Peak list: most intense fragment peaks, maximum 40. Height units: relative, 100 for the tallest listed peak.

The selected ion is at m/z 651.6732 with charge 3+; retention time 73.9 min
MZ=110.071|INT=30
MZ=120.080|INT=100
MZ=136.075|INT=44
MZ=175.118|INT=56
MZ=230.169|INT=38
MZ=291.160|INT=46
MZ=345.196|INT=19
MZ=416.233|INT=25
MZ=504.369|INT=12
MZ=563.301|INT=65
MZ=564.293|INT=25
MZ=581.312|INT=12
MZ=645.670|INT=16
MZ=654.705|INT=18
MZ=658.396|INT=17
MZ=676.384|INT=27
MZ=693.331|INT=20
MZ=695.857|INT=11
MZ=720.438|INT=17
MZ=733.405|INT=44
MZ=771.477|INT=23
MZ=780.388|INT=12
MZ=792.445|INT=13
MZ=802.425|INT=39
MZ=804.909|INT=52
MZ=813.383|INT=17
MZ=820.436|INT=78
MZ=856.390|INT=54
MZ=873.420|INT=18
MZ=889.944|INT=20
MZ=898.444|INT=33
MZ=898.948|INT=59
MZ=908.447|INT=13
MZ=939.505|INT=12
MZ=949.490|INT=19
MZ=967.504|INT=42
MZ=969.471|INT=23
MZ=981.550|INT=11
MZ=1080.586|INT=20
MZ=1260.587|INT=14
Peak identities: y1 = 175.118, y4 = 581.312, y4^2+ = 291.160, y6 = 873.420, y11^2+ = 695.857, y13^2+ = 804.909, b1 = 345.196, b2 = 416.233, b3 = 563.301, b4 = 676.384, b5 = 733.405, b6 = 820.436, b7 = 967.504, b8 = 1080.586, b13^2+ = 889.944, y5-NH3 = 693.331, y6-NH3 = 856.390, y7-NH3 = 969.471, y10-NH3 = 1260.587, b6-H2O = 802.425, b7-H2O = 949.490, a6 = 792.445, a7 = 939.505, precursor-H2O^3+ = 645.670, immonium F = 120.080, immonium Y = 136.075, whole tag = 230.169
ID: [TMT6plex]-DAFLGSFLYEYSRR 99%
Chemical formula: C88[13C]4H134N21[15N]O25 | Explained intensity: 76% | Backbone bonds with an ion: 10 of 13 | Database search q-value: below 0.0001 | Protein: Albumin (ALB, P02769) | Organism: Bos taurus | Measured neutral mass: 1951.998 Da | Residues the ladder does not order: Y9-E10, Y11-R13

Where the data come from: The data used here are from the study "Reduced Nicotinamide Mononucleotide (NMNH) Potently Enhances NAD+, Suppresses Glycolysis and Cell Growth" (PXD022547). Taxon: Homo sapiens. Sample details: material: cultured cells. The peptides result from digestion with trypsin. Peptides were fragmented with HCD and the spectra were recorded on Orbitrap Fusion Lumos.